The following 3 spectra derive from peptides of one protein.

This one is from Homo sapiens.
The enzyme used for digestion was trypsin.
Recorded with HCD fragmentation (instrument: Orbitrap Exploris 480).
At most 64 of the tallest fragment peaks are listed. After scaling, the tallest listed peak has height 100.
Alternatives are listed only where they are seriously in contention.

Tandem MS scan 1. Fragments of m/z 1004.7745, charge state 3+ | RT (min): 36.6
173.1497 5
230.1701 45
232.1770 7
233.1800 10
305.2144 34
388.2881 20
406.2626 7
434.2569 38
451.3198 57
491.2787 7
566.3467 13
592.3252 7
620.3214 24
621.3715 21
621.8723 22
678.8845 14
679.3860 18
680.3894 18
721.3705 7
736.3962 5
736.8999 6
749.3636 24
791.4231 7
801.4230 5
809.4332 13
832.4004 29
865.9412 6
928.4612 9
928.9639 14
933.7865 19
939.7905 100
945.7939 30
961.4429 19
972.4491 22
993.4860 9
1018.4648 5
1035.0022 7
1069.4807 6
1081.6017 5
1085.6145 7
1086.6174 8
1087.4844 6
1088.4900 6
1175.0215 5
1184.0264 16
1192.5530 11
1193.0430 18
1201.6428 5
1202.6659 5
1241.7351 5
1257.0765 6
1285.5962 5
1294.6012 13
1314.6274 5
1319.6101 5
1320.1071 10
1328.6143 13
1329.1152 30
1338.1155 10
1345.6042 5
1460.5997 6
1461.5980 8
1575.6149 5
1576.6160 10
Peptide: [TMTpro]-EGEET[Phospho]EGS[Phospho]EEDDK[TMTpro]ENDK[TMTpro], high, 99%
Labelled peaks:
| m/z | ion |
|---|---|
| 305.2144 | intact tag |
| 406.2626 | a1+ |
| 434.2569 | b1+ |
| 451.3198 | y1+ |
| 491.2787 | b2+ |
| 566.3467 | y2+ |
| 592.3252 | a3+ |
| 620.3214 | b3+ |
| 621.3715 | y5++ |
| 621.8723 | y5++ isotope |
| 678.8845 | y6++ |
| 679.3860 | y6++ isotope |
| 680.3894 | y3+ |
| 721.3705 | a4+ |
| 736.3962 | y7++ |
| 736.8999 | y7++ isotope |
| 749.3636 | b4+ |
| 791.4231 | y4-H2O+ |
| 809.4332 | y4+ |
| 832.4004 | b5-H3PO4+ |
| 928.4612 | y11-H3PO4++ |
| 928.9639 | y11-H3PO4++ isotope |
| 961.4429 | b6-H3PO4+ |
| 1018.4648 | b7-H3PO4+ |
| 1241.7351 | y5+ |

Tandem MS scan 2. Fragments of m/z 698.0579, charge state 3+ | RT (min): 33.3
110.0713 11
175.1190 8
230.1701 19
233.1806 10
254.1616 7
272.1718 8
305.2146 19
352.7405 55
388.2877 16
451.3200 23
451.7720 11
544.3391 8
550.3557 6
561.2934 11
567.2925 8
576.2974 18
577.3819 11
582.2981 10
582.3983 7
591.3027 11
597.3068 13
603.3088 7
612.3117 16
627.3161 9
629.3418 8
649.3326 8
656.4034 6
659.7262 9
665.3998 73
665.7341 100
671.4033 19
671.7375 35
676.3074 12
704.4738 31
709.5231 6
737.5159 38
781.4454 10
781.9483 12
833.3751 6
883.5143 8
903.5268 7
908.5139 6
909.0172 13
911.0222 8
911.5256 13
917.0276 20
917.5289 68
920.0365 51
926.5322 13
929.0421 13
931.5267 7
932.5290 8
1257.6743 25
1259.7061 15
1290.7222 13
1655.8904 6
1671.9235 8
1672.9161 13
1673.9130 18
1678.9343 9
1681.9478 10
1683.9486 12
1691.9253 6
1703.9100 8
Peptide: [TMTpro]-K[TMTpro]PEEES[Phospho]PRK[TMTpro], fairly high, 95%
Labelled peaks:
| m/z | ion |
|---|---|
| 305.2146 | intact tag |
| 352.7405 | y3++ |
| 451.3200 | y1+ |
| 451.7720 | y5-H3PO4++ |
| 629.3418 | y8-H3PO4++ |
| 665.3998 | precursor-H3PO4+++ |
| 665.7341 | precursor-H3PO4+++ isotope |
| 704.4738 | y3+ |
| 709.5231 | a1+ |
| 737.5159 | b1+ |
| 1257.6743 | y8-H3PO4+ |
| 1290.7222 | b6-H3PO4+ |

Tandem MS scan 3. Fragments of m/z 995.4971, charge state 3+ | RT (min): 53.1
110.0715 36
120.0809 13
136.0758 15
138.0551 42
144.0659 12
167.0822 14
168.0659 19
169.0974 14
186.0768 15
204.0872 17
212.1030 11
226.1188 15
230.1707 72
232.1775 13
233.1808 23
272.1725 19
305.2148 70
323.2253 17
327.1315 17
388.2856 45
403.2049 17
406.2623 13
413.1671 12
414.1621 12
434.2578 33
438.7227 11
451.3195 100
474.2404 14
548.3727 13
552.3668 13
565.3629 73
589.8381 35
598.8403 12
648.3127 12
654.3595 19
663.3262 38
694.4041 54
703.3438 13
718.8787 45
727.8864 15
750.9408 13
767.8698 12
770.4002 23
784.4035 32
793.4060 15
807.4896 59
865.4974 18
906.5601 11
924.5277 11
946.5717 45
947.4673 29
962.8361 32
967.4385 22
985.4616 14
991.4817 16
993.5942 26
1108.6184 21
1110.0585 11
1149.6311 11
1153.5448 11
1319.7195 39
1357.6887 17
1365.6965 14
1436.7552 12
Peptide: [TMTpro]-ENDK[TMTpro]T[Phospho]EEMPNDSVLENK[TMTpro], high, 99%
Labelled peaks:
| m/z | ion |
|---|---|
| 212.1030 | int PN |
| 305.2148 | intact tag |
| 327.1315 | int PND |
| 406.2623 | a1+ |
| 414.1621 | int PNDS |
| 434.2578 | b1+ |
| 451.3195 | y1+ |
| 565.3629 | y2+ |
| 589.8381 | b5-H3PO4++ |
| 654.3595 | b6-H3PO4++ |
| 663.3262 | b3+ |
| 694.4041 | y3+ |
| 703.3438 | b6++ |
| 718.8787 | b7-H3PO4++ |
| 767.8698 | b7++ |
| 784.4035 | b8-H3PO4++ |
| 807.4896 | y4+ |
| 906.5601 | y5+ |
| 947.4673 | b11-H3PO4++ |
| 962.8361 | precursor-H3PO4+++ |
| 993.5942 | y6+ |
| 1108.6184 | y7+ |
| 1319.7195 | y9+ |
| 1436.7552 | b7-H3PO4+ |

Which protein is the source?
Nuclear autoantigenic sperm protein (NASP, P49321).

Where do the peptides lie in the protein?
EGEETEGSEEDDKENDK (473-489), ENDKTEEMPNDSVLENK (486-502), KPEEESPRK (721-729).

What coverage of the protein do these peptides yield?
Covered: 39 of 788 residues = 5%.